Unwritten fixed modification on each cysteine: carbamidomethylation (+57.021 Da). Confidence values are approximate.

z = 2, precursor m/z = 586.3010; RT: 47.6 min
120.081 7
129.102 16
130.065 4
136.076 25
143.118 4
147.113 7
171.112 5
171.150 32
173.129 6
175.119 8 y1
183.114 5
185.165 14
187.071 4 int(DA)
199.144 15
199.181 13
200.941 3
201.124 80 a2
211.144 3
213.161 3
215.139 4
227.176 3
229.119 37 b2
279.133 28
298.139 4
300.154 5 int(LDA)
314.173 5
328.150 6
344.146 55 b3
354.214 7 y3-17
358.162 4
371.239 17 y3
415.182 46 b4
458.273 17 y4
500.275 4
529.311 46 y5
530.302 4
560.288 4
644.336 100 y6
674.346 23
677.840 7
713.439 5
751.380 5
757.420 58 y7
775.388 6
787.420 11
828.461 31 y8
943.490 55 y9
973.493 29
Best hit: DLDAIDASPVR (99%)
Mods: none
Chemical formula: C49H82N14O19
Theoretical neutral mass: 1170.5881 Da
Mass error: -0.5 ppm
Matched intensity: 64%
Bond coverage: 8 of 10
Observed mass: 1170.587 Da

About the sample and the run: Digestion enzyme: trypsin. How were the spectra acquired? On Q Exactive, using HCD.